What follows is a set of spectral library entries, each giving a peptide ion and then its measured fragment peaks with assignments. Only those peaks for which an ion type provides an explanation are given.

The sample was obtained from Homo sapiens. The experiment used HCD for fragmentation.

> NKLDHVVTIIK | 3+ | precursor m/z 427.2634
147.113 857 "y1+"; 183.113 140 "VT-H2O internal"; 187.144 414 "y3++"; 201.123 149 "VT internal"; 215.139 271 "TI internal"; 226.118 208 "b2-NH3+"
260.197 621 "y2+"; 304.661 540 "b5++"; 354.195 201 "b6++"; 366.178 233 "LDH internal"; 373.280 182 "y3+"; 405.267 260 "y7++"
421.589 168 "prec-NH3+++"; 445.248 469 "b8-H2O++"; 454.249 417 "b8++"; 462.785 173 "y8++"; 474.329 527 "y4+"; 519.323 339 "y9++"
573.398 971 "y5+"; 583.373 224 "y10++"; 591.289 313 "b5-NH3+"; 608.316 999 "b5+"; 672.464 353 "y6+"; 707.384 167 "b6+"
889.489 226 "b8-H2O+"; 1020.587 139 "b9+"
Probability: 0.99

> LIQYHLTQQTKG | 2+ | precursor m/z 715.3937
101.071 579 "Imm-Q"; 110.071 317 "Imm-H"; 136.075 163 "Imm-Y"; 187.108 121 "y2-NH3+"; 199.180 999 "a2+"; 204.134 418 "y2+"
227.175 367 "b2+"; 230.149 98 "TK internal"; 242.150 121 "IQ internal"; 251.150 94 "HL internal"; 264.134 95 "QY-CO internal"; 292.130 36 "QY internal"
301.129 111 "YH internal"; 305.181 298 "y3+"; 355.232 505 "b3+"; 414.213 40 "YHL internal"; 415.225 67 "y4-H2O+"; 416.212 126 "y4-NH3+"
429.189 79 "QYH internal"; 433.239 81 "y4+"; 456.747 186 "y8++"; 518.295 82 "b4+"; 538.280 98 "y9++"; 542.271 90 "IQYH internal"
544.272 125 "y5-NH3+"; 561.298 90 "y5+"; 593.304 323 "y10-H2O++"; 593.797 372 "y10-NH3++"; 602.308 111 "y10++"; 627.364 125 "a5+"
655.356 166 "b5+"; 658.849 149 "y11++"; 662.346 538 "y6+"; 706.880 83 "prec-NH3++"; 768.442 161 "b6+"; 775.428 556 "y7+"
869.481 41 "b7+"; 912.487 597 "y8+"; 997.542 71 "b8+"; 1075.550 477 "y9+"; 1186.584 163 "y10-NH3+"; 1203.608 172 "y10+"
Probability: 0.99

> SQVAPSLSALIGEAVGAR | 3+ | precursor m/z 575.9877
171.112 20 "VA internal"; 175.119 60 "y1+"; 185.129 16 "AL internal"; 187.071 24 "GE internal"; 199.071 17 "b2-NH3+"; 216.098 263 "b2+"
228.135 17 "QV internal"; 258.109 22 "GEA internal"; 286.151 21 "y3-NH3+"; 303.176 93 "y3+"; 315.165 102 "b3+"; 368.188 15 "b4-H2O+"
386.204 79 "b4+"; 402.246 96 "y4+"; 456.246 53 "PSLSA internal"; 473.285 138 "y5+"; 569.330 41 "PSLSAL internal"; 570.293 42 "b6+"
602.326 153 "y6+"; 622.352 19 "y13++"; 641.343 20 "y7-H2O+"; 659.346 999 "y7+"; 662.366 17 "y14-NH3++"; 683.380 17 "b7+"
752.385 74 "b8-H2O+"; 770.406 21 "b8+"; 772.430 435 "y8+"; 823.433 60 "b9-H2O+"; 824.425 40 "b9-NH3+"; 841.442 142 "b9+"
885.517 97 "y9+"; 937.506 22 "b10-NH3+"; 954.526 64 "b10+"; 956.546 59 "y10+"; 1043.576 67 "y11+"
Probability: 0.99

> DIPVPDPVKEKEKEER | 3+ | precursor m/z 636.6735
169.133 250 "PV-CO internal"; 185.091 11 "PD-CO internal"; 197.128 165 "PV internal"; 201.123 355 "a2+"; 213.086 11 "PD internal"; 229.117 50 "b2+"
304.161 25 "y2+"; 326.170 39 "b3+"; 409.209 26 "PVPD internal"; 560.634 118 "y14+++"; 690.341 11 "y5+"; 693.864 35 "y11++"
733.391 13 "y12-H2O++"; 733.868 13 "y12-NH3++"; 742.388 999 "y12++"; 791.919 64 "y13++"; 840.448 380 "y14++"; 947.472 11 "y7+"
1075.569 18 "y8+"; 1271.691 32 "y10+"; 1483.767 30 "y12+"
Probability: 0.99

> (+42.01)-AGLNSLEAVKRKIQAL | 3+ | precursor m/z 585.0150
102.055 18 "Imm-E"; 114.054 135 "b1+"; 132.102 52 "y1+"; 143.117 194 "GL-CO internal"; 171.076 39 "b2+"; 171.112 46 "GL internal"
228.132 25 "LN internal"; 256.164 96 "a3+"; 284.159 92 "b3+"; 331.193 28 "y3+"; 444.210 18 "NSLE internal"; 513.845 31 "y9++"
569.357 20 "y10-H2O++"; 578.363 91 "y10++"; 579.011 47 "prec-H2O+++"; 634.904 105 "y11++"; 678.419 310 "y12++"; 726.435 66 "y13-H2O++"
726.929 205 "y13-NH3++"; 728.474 36 "y6+"; 735.440 999 "y13++"; 791.982 72 "y14++"; 811.984 136 "y15-NH3++"; 820.492 389 "y15++"
856.564 55 "y7+"; 955.641 28 "y8+"; 1026.684 35 "y9+"; 1155.727 71 "y10+"
Probability: 0.99